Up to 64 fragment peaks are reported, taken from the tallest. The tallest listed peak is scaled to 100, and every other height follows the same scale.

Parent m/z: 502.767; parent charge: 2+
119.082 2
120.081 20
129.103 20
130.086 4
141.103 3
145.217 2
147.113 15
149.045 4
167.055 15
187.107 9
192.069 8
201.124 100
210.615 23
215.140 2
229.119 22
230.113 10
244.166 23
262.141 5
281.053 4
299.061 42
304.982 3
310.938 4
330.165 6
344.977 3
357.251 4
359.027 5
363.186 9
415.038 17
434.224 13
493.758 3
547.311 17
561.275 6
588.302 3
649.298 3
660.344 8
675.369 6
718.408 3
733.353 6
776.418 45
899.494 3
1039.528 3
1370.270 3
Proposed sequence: DLTQLATDK (99%)
Modified residues: none
Calculated monoisotopic mass: 1003.5186 Da
Explained intensity: 55%
Cleavages seen: 7 of 8
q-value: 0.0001
Protein's organism: Bacillus subtilis
Precursor neutral mass: 1003.519 Da
Order not shown by the fragments: D1-L2
Peaks accounted for: y1-H2O = 129.103, y1-NH3 = 130.086, y1 = 147.113, a2 = 201.124, internal LT = 215.140, b2 = 229.119, internal TQ = 230.113, y2 = 262.141, b3 = 330.165, y3 = 363.186, y4 = 434.224, precursor-H2O^2 = 493.758, y5 = 547.311, y6 = 675.369, y7 = 776.418

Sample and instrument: Sample origin: Bacillus subtilis subsp. subtilis str. 168. B. subtilis 168 cells crosslinked in cell with DSSO or untreated, lysed, native size-exclusion co-fractionation, trypsin digestion, C18 cleanup; label-free LC-MS/MS on Q Exactive HF with Ultimate 3000, 90 min gradient; MaxQuant peak lists. Conditions of this sample: strain: 168. The digestion used trypsin.